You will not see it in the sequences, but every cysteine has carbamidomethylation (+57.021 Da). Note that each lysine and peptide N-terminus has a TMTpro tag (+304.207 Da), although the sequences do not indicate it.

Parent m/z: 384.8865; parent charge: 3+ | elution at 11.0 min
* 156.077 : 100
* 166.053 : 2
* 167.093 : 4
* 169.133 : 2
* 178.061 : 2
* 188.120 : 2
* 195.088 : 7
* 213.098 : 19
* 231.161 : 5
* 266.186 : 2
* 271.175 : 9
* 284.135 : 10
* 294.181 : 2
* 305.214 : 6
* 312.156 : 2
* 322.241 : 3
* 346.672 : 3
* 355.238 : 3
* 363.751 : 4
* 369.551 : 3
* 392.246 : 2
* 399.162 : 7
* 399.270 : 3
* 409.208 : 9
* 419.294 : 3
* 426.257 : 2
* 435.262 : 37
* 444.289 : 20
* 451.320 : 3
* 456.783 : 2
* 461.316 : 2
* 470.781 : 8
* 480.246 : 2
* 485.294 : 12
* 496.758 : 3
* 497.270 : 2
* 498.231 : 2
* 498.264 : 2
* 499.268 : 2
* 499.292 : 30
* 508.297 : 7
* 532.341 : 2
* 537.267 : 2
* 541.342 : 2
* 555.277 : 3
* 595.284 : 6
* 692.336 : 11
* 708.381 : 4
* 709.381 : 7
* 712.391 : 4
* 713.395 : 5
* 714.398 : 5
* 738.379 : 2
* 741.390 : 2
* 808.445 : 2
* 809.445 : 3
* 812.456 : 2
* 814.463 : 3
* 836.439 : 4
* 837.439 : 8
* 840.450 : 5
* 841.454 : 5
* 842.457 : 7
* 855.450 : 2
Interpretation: RPPVDAGH
P(correct): 99%
Theoretical neutral mass: 1151.6372 Da; Bonds covered: 7 of 7; Protein: Small integral membrane protein 13 (Smim13, E9Q942); Protein's organism: Mus musculus; Measured neutral mass: 1151.638 Da; Residues the ladder does not order: none
Labelled peaks:
* 156.077 : 100 y1
* 166.053 : 2 n/a
* 167.093 : 4 n/a
* 169.133 : 2 n/a
* 178.061 : 2 n/a
* 188.120 : 2 n/a
* 195.088 : 7 y2-H2O
* 213.098 : 19 y2
* 231.161 : 5 b1++
* 266.186 : 2 n/a
* 271.175 : 9 b2-NH3++
* 284.135 : 10 y3
* 294.181 : 2 int. PPV
* 305.214 : 6 intact tag
* 312.156 : 2 int. PVD
* 322.241 : 3 n/a
* 346.672 : 3 y7++
* 355.238 : 3 n/a
* 363.751 : 4 n/a
* 369.551 : 3 n/a
* 392.246 : 2 n/a
* 399.162 : 7 y4
* 399.270 : 3 n/a
* 409.208 : 9 int. PPVD
* 419.294 : 3 n/a
* 426.257 : 2 b5-H2O++
* 435.262 : 37 b5++
* 444.289 : 20 n/a
* 451.320 : 3 n/a
* 456.783 : 2 n/a
* 461.316 : 2 b1
* 470.781 : 8 b6++
* 480.246 : 2 int. PPVDA
* 485.294 : 12 n/a
* 496.758 : 3 n/a
* 497.270 : 2 n/a
* 498.231 : 2 y5
* 498.264 : 2 n/a
* 499.268 : 2 n/a
* 499.292 : 30 b7++
* 508.297 : 7 n/a
* 532.341 : 2 n/a
* 537.267 : 2 int. PPVDAG
* 541.342 : 2 b2-NH3
* 555.277 : 3 n/a
* 595.284 : 6 y6
* 692.336 : 11 y7
* 708.381 : 4 n/a
* 709.381 : 7 n/a
* 712.391 : 4 n/a
* 713.395 : 5 n/a
* 714.398 : 5 n/a
* 738.379 : 2 n/a
* 741.390 : 2 n/a
* 808.445 : 2 n/a
* 809.445 : 3 n/a
* 812.456 : 2 n/a
* 814.463 : 3 n/a
* 836.439 : 4 n/a
* 837.439 : 8 n/a
* 840.450 : 5 n/a
* 841.454 : 5 n/a
* 842.457 : 7 n/a
* 855.450 : 2 n/a

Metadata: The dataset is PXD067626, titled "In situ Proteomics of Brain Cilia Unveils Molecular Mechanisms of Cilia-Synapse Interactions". Sample species: Mus musculus. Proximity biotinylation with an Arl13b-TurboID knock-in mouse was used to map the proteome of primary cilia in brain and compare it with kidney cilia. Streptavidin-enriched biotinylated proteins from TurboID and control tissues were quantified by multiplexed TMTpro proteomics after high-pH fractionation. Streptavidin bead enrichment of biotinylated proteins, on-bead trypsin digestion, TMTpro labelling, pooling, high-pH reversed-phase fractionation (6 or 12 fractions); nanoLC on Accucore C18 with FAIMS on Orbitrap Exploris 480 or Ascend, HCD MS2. The sample: extract: streptavidin-enriched biotinylated proteins; fraction: fraction 4. enzyme=trypsin. The experiment used HCD for fragmentation.